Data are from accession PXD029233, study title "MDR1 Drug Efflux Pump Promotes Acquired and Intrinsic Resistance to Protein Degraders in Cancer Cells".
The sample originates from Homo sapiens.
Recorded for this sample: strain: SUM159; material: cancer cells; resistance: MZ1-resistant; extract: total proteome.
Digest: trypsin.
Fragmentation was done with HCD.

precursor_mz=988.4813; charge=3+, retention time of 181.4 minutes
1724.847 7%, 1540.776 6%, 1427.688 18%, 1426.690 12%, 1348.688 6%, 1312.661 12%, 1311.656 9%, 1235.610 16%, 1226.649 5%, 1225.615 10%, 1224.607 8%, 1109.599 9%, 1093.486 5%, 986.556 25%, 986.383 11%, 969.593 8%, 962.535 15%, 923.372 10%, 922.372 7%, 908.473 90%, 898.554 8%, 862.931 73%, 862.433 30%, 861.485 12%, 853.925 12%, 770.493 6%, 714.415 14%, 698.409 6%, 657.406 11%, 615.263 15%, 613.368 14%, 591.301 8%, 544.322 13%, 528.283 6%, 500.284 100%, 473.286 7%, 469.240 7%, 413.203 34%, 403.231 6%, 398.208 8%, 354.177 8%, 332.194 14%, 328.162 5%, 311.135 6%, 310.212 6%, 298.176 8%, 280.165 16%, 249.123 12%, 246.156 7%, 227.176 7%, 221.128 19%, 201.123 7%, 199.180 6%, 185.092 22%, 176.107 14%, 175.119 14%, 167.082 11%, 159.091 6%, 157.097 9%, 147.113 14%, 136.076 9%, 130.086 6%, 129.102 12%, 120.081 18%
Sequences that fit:
1. LLTLEQPQGDSM(+15.99)M(+15.99)TC(+57.02)EQAQLLANLAR | 90%
Modifications: oxidation on M12, oxidation on M13 and carbamidomethylation on C15 | Formula: C122H207N35O44S3 | Monoisotopic mass: 2962.4198 Da | Precursor mass error: +0.8 ppm | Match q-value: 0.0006 | Order taken from the database: T3-Q6, P7-Q17, N23-L24
Peaks accounted for:
1724.847 7% [?], 1540.776 6% [?], 1427.688 18% [?], 1426.690 12% [?], 1348.688 6% [?], 1312.661 12% [?], 1311.656 9% [?], 1235.610 16% [?], 1226.649 5% [?], 1225.615 10% [?], 1224.607 8% [?], 1109.599 9% [?], 1093.486 5% [?], 986.556 25% [?], 986.383 11% [?], 969.593 8% [y9], 962.535 15% [b9-H2O], 923.372 10% [?], 922.372 7% [?], 908.473 90% [?], 898.554 8% [y8], 862.931 73% [?], 862.433 30% [?], 861.485 12% [?], 853.925 12% [?], 770.493 6% [y7], 714.415 14% [?], 698.409 6% [b6], 657.406 11% [y6], 615.263 15% [?], 613.368 14% [?], 591.301 8% [?], 544.322 13% [y5], 528.283 6% [?], 500.284 100% [?], 473.286 7% [y4], 469.240 7% [?], 413.203 34% [?], 403.231 6% [?], 398.208 8% [?], 354.177 8% [?], 332.194 14% [?], 328.162 5% [?], 311.135 6% [?], 310.212 6% [b3-H2O], 298.176 8% [?], 280.165 16% [?], 249.123 12% [?], 246.156 7% [y2], 227.176 7% [b2], 221.128 19% [?], 201.123 7% [?], 199.180 6% [a2], 185.092 22% [?], 176.107 14% [?], 175.119 14% [y1], 167.082 11% [?], 159.091 6% [?], 157.097 9% [?], 147.113 14% [?], 136.076 9% [?], 130.086 6% [?], 129.102 12% [?], 120.081 18% [?]